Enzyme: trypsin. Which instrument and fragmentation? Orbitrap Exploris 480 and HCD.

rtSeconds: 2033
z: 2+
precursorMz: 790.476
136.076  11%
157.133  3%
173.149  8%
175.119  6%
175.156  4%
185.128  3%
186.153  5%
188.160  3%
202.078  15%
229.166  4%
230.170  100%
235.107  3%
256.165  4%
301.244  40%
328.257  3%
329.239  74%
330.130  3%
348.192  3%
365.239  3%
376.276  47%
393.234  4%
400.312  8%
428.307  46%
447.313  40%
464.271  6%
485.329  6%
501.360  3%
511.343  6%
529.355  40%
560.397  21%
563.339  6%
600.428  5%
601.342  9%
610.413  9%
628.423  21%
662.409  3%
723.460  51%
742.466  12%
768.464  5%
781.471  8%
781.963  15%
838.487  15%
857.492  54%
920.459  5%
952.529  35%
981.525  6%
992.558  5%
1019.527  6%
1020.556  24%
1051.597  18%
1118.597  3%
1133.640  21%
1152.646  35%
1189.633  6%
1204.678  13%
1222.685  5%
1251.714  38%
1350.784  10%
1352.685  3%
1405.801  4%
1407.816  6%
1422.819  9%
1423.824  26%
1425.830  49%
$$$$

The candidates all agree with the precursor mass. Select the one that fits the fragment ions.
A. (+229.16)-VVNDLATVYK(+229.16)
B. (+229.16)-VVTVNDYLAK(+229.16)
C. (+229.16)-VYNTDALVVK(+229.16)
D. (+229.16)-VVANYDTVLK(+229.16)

B
How many b and y ions match? 6 for A, 18 for B, 4 for C and 6 for D.

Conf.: very strong
Ions assigned: 376.28 [y1], 447.31 [y2], 560.40 [y3], 723.46 [y4], 838.49 [y5], 952.53 [y6], 1051.60 [y7], 1152.65 [y8], 1251.71 [y9], 329.24 [b1], 428.31 [b2], 529.36 [b3], 628.42 [b4], 742.47 [b5], 857.49 [b6], 1020.56 [b7], 1133.64 [b8], 1204.68 [b9], 511.34 [b3-H2O], 610.41 [b4-H2O], 301.24 [a1], 400.31 [a2], 501.36 [a3], 600.43 [a4], 992.56 [a7], 781.47 [precursor-H2O++], 781.96 [precursor-NH3++], 157.13 [internal LA-CO], 185.13 [internal LA], 348.19 [internal YLA], 136.08 [immonium Y], 230.17 [intact tag]